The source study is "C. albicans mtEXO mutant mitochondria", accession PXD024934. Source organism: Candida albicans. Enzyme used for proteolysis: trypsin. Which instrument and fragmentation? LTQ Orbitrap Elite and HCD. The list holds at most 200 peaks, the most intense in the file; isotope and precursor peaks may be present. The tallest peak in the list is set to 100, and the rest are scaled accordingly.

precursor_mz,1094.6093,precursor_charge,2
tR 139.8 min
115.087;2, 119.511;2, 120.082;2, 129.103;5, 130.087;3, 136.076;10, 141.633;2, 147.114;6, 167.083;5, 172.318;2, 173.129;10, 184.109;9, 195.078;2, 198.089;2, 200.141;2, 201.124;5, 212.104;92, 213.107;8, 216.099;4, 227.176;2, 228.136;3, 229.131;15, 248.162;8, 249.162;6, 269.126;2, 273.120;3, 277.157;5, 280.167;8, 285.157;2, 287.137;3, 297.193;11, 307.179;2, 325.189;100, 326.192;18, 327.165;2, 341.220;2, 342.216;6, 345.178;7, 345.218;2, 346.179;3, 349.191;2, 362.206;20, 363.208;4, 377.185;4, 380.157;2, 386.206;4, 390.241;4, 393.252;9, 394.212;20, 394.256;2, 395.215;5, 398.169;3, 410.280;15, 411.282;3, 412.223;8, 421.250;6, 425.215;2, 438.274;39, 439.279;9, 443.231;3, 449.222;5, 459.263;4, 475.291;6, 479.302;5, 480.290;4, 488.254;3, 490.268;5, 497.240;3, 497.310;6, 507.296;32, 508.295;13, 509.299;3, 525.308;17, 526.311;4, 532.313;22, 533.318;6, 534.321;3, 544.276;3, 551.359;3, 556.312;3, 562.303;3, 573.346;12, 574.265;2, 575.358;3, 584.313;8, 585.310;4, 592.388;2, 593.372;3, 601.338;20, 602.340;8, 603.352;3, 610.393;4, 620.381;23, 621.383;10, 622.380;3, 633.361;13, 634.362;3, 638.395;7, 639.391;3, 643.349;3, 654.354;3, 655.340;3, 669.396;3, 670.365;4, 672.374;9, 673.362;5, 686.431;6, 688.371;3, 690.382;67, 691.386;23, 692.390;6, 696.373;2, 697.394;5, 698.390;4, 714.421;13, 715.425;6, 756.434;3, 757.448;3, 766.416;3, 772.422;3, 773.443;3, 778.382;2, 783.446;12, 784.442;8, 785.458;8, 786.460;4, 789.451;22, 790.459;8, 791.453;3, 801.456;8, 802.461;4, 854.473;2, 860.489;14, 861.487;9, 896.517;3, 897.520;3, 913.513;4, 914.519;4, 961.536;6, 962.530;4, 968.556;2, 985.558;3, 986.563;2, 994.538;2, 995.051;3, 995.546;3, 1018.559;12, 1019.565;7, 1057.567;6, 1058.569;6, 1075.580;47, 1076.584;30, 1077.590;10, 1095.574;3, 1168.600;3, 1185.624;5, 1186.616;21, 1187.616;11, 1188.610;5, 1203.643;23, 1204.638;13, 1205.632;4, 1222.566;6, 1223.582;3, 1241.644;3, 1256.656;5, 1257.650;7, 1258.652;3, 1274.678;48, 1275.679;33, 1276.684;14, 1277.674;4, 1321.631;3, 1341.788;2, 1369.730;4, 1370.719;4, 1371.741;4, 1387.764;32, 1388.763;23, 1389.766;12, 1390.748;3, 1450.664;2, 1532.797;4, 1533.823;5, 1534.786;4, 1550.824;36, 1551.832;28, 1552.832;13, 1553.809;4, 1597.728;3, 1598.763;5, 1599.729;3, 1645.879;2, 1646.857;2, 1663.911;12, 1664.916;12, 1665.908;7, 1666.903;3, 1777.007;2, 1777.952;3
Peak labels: y1 +K = 147.114; y2 +T = 248.162; y3 +N = 362.206; y4 +L = 475.291; y5 +G = 532.313; y6 +T = 633.361; y7 +G = 690.382; y8 +V = 789.451; y9 +A = 860.489; y10 +T = 961.536; y11 +G = 1018.559; y12 +G = 1075.580; y13 +Q = 1203.643; y14 +A = 1274.678; y15 +L = 1387.764; y16 +Y = 1550.824; y17 +L = 1663.911; y18 +L = 1777.007; b2 +SL = 201.124; b4 +PN = 412.223; b5 +L = 525.308; b6 +L = 638.395; b7 +Y = 801.456; y1-18 = 129.103; y1-17 = 130.087; y3-17 = 345.178; y7-18 = 672.374; y7-17 = 673.362; y8-17 = 772.422; y12-18 = 1057.567; y13-18 = 1185.624; y13-17 = 1186.616; y14-18 = 1256.656; y14-17 = 1257.650; b3-18 = 280.167; b4-18 = 394.212; b5-18 = 507.296; b6-18 = 620.381; b7-18 = 783.446; b8-17 = 897.520; b9-17 = 968.556; a2 = 173.129; a5 = 497.310; a6 = 610.393; PN-28 internal = 184.109; NT-18 internal = 198.089; NL-28 internal = 200.141; PN internal = 212.104; NT internal = 216.099; LL internal = 227.176; NL internal = 228.136; LY-28 internal = 249.162; LY internal = 277.157; GLN internal = 285.157; GGTA internal = 287.137; LPN internal = 325.189; NLL internal = 341.220; TGLN internal = 386.206; LLY internal = 390.241; LPNL internal = 438.274; PNLLY internal = 601.338; PNLLYL internal = 714.421; Y immonium = 136.076; PN internal 13C = 213.107; LPN internal 13C = 326.192; y3-17 13C = 346.179; y3 13C = 363.208; b4-18 13C = 395.215; LPNL internal 13C = 439.279; b5-18 13C = 508.295; b5-18 13C2 = 509.299; b5 13C = 526.311; y5 13C = 533.318; y5 13C2 = 534.321; PNLLY internal 13C = 602.340; b6-18 13C = 621.383; y6 13C = 634.362; y7 13C = 691.386; y7 13C2 = 692.390; PNLLYL internal 13C = 715.425; y8 13C = 790.459; b7 13C = 802.461; y9 13C = 861.487; y11 13C = 1019.565; y12-18 13C = 1058.569; y12 13C = 1076.584; y12 13C2 = 1077.590; y13-17 13C = 1187.616; y13-17 13C2 = 1188.610; y13 13C = 1204.638; y13 13C2 = 1205.632; y14-17 13C = 1258.652; y14 13C = 1275.679; y14 13C2 = 1276.684; y15 13C = 1388.763; y15 13C2 = 1389.766; y16 13C = 1551.832; y16 13C2 = 1552.832; y17 13C = 1664.916; y17 13C2 = 1665.908; y17 13C3 = 1666.903
Proposed peptide: SLPNLLYLAQGGTAVGTGLNTK (prob. 99%)
Modified residues: none
Matched intensity: 78%
Bond coverage: 19 of 21
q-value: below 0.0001
Species: Candida albicans
Measured neutral mass: 2187.204 Da
Residues the ladder does not order: S1-L2, P3-N4